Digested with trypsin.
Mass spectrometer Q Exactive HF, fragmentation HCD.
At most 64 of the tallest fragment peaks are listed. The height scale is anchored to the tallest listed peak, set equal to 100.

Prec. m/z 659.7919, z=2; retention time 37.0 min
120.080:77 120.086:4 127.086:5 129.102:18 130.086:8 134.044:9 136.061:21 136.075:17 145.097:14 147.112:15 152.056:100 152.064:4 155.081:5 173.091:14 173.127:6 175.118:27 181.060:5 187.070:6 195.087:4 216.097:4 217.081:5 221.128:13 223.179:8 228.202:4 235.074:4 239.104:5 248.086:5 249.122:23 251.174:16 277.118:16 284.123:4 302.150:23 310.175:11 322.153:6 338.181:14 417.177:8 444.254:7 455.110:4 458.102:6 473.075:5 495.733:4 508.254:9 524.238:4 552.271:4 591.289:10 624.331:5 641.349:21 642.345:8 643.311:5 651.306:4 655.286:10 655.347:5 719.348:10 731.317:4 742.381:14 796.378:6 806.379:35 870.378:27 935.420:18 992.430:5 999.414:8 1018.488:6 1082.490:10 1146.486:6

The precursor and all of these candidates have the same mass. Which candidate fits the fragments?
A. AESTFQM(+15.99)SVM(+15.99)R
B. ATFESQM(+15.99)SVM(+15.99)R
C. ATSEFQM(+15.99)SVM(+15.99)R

B fits best. b and y ions matched to peaks: 4 for A, 8 for B and 6 for C.

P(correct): 0.99
Fragment assignments:
175.12	y1
322.15	y2
508.25	y4
655.29	y5
870.38	y7
999.41	y8
1146.49	y9
173.09	b2
444.25	y4-CH4SO
591.29	y5-CH4SO
719.35	y6-CH4SO
806.38	y7-CH4SO
935.42	y8-CH4SO
1082.49	y9-CH4SO
155.08	b2-H2O
302.15	b3-H2O
145.10	a2
120.08	immonium F